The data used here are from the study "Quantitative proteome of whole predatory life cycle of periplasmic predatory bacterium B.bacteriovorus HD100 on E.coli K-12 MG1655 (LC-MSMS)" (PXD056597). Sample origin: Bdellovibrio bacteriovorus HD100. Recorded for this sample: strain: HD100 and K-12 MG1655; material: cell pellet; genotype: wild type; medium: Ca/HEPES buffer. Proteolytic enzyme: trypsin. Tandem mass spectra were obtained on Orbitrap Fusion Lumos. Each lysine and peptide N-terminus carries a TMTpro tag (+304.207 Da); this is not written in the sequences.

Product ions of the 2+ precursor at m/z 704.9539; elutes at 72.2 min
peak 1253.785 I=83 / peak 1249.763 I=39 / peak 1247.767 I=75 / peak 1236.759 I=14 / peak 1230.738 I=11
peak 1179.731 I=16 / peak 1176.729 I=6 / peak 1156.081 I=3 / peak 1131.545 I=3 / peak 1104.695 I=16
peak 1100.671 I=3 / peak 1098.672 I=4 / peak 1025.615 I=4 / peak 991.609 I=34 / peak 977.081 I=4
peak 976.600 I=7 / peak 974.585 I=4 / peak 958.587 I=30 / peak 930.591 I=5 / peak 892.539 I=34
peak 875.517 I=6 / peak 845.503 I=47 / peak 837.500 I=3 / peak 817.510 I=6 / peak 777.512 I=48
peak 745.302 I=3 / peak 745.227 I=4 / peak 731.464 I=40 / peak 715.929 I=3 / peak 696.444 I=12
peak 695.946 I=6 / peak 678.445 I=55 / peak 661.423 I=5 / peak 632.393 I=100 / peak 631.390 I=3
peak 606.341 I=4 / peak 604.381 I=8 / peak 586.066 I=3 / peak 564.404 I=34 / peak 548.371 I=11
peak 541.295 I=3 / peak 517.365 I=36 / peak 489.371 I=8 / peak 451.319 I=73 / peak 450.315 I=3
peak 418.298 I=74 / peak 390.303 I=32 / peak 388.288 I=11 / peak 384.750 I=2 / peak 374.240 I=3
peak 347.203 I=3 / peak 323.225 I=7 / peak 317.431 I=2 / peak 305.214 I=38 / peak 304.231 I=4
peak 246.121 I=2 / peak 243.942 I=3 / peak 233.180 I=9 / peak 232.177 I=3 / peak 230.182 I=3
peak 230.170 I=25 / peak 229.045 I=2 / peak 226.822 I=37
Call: LVDVNLK - high, 99%
Chemical formula: C52[13C]14H115N11[15N]4O17; Error: -1.0 ppm; Share of listed intensity explained: 62%; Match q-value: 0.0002; Protein's organism: Bdellovibrio bacteriovorus; Observed mass: 1407.893 Da
Annotation: y1 = 451.319; y2 = 564.404; y3 = 678.445; y4 = 777.512; y5 = 892.539; y6 = 991.609; b1 = 418.298; b2 = 517.365; b3 = 632.393; b4 = 731.464; b5 = 845.503; b6 = 958.587; y3-NH3 = 661.423; y5-NH3 = 875.517; y6-NH3 = 974.585; a1 = 390.303; a2 = 489.371; a5 = 817.510; a6 = 930.591; prec-H2O++ = 695.946; prec-NH3++ = 696.444; whole tag = 305.214